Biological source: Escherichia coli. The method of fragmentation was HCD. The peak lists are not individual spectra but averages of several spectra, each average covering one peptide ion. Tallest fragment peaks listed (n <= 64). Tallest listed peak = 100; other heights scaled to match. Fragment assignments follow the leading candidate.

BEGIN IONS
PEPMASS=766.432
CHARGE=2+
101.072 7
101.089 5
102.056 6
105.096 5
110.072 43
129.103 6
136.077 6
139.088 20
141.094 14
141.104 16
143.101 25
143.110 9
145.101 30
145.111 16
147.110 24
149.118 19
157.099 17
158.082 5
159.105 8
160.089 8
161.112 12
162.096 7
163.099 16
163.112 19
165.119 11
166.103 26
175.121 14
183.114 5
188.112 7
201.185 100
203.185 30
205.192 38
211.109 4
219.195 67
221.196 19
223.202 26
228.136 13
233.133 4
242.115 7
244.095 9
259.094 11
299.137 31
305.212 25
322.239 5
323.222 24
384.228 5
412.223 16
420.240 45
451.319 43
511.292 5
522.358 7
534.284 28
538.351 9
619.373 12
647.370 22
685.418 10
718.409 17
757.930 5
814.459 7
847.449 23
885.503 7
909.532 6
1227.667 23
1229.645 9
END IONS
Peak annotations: 451.319: y1 | 538.351: y2 | 685.418: y3 | 814.459: y4 | 885.503: y5 | 420.240: b1 | 534.284: b2 | 647.370: b3 | 718.409: b4 | 847.449: b5 | 619.373: a3 | 757.930: precursor-NH3++ | 102.056: E immonium | 305.212: cleaved tag
Top hit: (itraq8)-DNLAEFSK(itraq8)
Assignment confidence: secure, 99%
Monoisotopic mass: 1530.8503 Da
Protein's organism: Escherichia coli
Order taken from the database: none